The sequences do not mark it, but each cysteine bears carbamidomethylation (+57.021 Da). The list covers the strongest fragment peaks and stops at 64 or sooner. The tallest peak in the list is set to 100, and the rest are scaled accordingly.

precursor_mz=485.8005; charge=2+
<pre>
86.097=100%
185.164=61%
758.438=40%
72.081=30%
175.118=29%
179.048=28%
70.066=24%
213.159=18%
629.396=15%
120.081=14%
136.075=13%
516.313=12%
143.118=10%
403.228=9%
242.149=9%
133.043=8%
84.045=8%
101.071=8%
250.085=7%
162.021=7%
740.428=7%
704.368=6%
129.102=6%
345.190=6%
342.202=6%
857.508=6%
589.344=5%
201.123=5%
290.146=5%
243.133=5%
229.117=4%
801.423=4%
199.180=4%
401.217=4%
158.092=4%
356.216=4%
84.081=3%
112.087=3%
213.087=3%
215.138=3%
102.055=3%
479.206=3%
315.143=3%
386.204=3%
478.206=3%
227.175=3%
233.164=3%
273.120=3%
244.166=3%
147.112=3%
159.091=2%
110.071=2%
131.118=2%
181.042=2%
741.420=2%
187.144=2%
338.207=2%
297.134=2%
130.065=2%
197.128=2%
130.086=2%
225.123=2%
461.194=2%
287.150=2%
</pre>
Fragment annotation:
- 175.118: y1 +R
- 290.146: y2 +D
- 403.228: y3 +L
- 516.313: y4 +L
- 629.396: y5 +L
- 758.438: y6 +E
- 857.508: y7 +V
- 213.159: b2 +LV
- 342.202: b3 +E
- 158.092: y1-NH3
- 273.120: y2-NH3
- 386.204: y3-NH3
- 740.428: y6-H2O
- 185.164: a2
- 199.180: internal LL-CO
- 201.123: internal VE-CO
- 215.138: internal EL-CO
- 225.123: internal EL-H2O
- 227.175: internal LL
- 229.117: internal VE
- 243.133: internal EL
- 338.207: internal ELL-H2O
- 356.216: internal ELL
- 72.081: imm V
- 84.045: imm E-H2O
- 86.097: imm L/I
- 102.055: imm E
- 112.087: imm R-NH3
Possible identities:
1. LVELLLDR 0.99
Modified residues: none
Formula: C44H79N11O13
Theoretical neutral mass: 969.5859 Da
Intensity explained: 65%
From protein: Uncharacterized protein (PHATRDRAFT_49426, B7GAJ6)
Observed mass: 969.586 Da

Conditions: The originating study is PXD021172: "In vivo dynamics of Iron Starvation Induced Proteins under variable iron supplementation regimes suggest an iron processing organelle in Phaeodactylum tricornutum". The sample was obtained from Phaeodactylum tricornutum. Sample conditions: material: cells. Peptides were generated by digestion with trypsin. Instrument used: Q Exactive Plus.